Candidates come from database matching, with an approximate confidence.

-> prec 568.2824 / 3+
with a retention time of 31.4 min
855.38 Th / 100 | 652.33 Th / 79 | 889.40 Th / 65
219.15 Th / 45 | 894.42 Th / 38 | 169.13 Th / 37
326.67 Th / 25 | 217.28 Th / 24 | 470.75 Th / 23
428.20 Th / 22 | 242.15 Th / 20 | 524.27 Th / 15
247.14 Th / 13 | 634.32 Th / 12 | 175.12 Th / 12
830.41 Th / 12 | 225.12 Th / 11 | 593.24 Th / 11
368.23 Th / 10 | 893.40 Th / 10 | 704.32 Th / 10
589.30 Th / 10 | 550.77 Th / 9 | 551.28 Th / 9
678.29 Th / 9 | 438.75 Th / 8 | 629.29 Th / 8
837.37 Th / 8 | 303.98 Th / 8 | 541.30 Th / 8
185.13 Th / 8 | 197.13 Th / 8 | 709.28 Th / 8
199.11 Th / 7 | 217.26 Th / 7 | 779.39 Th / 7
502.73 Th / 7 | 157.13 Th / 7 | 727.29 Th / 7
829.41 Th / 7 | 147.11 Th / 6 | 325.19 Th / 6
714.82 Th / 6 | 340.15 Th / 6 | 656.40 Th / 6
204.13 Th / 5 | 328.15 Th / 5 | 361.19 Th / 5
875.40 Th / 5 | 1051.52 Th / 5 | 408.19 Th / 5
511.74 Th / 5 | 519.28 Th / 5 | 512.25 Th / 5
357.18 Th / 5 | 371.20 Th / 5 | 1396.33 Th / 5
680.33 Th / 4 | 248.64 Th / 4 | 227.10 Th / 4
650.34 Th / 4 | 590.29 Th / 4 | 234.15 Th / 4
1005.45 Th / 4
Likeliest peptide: TPEPVQPVPEEESHK 0.98
Modifications: none | Chemical formula: C74H115N19O27 | Cleavages seen: 8 of 14 | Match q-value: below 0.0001 | Source protein: Ankyrin 2 (ANK2, A0AAA9T728) | Protein positions: 2140-2154 | Taxon: Bos taurus
Interpreted peaks: y1 = 147.11; y3 = 371.20; y5 = 629.29; y7 = 855.38; y7(2+) = 428.20; y9 = 1051.52; y10(2+) = 590.29; b2 = 199.11; b3 = 328.15; b5 = 524.27; b6 = 652.33; y7-18 = 837.37; b6-18 = 634.32; int. PVQ = 325.19; int. PEEESH = 709.28

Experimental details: The sample comes from Bos taurus. The sample: material: hypothalamic arcuate nucleus. Enzymatic digestion was performed using trypsin. Mass spectrometer Q Exactive HF, fragmentation HCD.